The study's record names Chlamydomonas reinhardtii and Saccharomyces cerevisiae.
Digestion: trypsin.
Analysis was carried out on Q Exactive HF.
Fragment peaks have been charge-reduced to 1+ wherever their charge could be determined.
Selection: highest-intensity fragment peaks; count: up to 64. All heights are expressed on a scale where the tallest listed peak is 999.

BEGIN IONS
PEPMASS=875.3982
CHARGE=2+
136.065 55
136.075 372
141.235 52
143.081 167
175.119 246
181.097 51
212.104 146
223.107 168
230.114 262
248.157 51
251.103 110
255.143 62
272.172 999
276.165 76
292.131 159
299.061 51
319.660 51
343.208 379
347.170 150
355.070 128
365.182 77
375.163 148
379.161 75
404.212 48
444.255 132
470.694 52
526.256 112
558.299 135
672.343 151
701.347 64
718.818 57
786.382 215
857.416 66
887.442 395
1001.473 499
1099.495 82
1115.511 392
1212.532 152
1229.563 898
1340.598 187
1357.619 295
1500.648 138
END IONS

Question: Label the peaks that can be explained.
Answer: 175.12 = y1+ +R | 272.17 = y2+ +P | 343.21 = y3+ +A | 444.26 = y4+ +T | 558.30 = y5+ +N | 672.34 = y6+ +N | 786.38 = y7+ +N | 887.44 = y8+ +T | 1001.47 = y9+ +N | 1115.51 = y10+ +N | 1229.56 = y11+ +N | 1357.62 = y12+ +Q | 143.08 = b2+ +AA | 230.11 = b3+ +S | 255.14 = y2-NH3+ | 1212.53 = y11-NH3+ | 1340.60 = y12-NH3+ | 212.10 = b3-H2O+ | 375.16 = b4-H2O+ | 223.11 = internal SY-CO | 251.10 = internal SY | 292.13 = internal YQ | 379.16 = internal SYQ | 136.08 = Imm-Y

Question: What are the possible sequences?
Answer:
#1 AASYQNNNTNNNTAPR (confidence 0.99)

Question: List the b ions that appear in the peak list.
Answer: b2 and b3.

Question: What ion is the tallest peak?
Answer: Ion: y2+. m/z: 272.172. Corresponds to the last 2 residues (PR), charge 1+.